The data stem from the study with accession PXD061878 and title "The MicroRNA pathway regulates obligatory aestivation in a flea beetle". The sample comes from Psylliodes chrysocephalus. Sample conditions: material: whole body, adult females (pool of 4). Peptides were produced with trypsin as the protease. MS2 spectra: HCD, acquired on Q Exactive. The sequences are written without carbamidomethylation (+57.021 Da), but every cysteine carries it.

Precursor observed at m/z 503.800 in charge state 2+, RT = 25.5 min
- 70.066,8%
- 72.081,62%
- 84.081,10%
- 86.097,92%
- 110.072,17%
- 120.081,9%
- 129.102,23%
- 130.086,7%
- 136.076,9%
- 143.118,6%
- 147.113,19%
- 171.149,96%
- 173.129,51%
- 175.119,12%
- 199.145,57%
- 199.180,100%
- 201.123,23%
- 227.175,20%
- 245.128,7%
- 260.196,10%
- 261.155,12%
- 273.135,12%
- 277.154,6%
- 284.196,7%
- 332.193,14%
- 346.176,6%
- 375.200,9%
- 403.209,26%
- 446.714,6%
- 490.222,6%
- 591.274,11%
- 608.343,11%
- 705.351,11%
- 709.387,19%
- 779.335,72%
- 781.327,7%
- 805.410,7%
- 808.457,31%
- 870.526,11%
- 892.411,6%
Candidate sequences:
1) VVVTYIANK (confidence 99%)
Modifications: none
Chemical formula: C47H79N11O13
Share of listed intensity explained: 58%
Bond coverage: 6 of 8
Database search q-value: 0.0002
Measured neutral mass: 1005.585 Da
Peaks accounted for: y1 = 147.113; y2 = 261.155; y3 = 332.193; y5 = 608.343; y6 = 709.387; y7 = 808.457; b2 = 199.145; y1-H2O = 129.102; y1-NH3 = 130.086; a2 = 171.149; internal VT-CO = 173.129; internal VT = 201.123; internal YI = 277.154; imm. V = 72.081; imm. K-NH3 = 84.081; imm. L/I = 86.097; imm. Y = 136.076